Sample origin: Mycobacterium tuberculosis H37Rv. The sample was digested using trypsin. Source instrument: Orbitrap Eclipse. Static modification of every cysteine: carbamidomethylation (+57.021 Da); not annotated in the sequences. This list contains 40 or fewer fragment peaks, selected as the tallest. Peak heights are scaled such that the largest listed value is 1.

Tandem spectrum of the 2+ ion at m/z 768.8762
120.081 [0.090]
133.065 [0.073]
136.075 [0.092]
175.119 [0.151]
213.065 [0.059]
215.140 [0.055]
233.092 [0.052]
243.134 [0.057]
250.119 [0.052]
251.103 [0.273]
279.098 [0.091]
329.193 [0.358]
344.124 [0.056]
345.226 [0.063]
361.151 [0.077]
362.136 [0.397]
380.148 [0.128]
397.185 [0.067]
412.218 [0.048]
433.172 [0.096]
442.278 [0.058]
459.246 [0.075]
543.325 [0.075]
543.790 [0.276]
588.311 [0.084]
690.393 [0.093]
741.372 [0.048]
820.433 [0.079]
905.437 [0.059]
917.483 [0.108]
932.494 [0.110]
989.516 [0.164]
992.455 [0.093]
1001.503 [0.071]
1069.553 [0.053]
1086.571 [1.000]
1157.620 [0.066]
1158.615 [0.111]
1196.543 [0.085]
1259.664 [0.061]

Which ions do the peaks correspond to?
175.119	y_1+
329.193	y_3+
442.278	y_4+
543.325	y_5+
690.393	y_6+
932.494	y_9+
989.516	y_10+
1086.571	y_11+
543.790	y_11++
279.098	b_2+
380.148	b_3+
1069.553	y_11-NH3+
362.136	b_3-H2O+
433.172	b_4-H2O+
251.103	a_2+
215.140	int. TL
397.185	int. PGGGQ
120.081	imm(F)
136.075	imm(Y)

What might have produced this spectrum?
{"N[+0.9840]YTAPGGGQFTLPGR": "near certain"}

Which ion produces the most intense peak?
The peak at m/z 1086.571 is the ion y_11+, which here means the last 11 residues (PGGGQFTLPGR), charge 1+.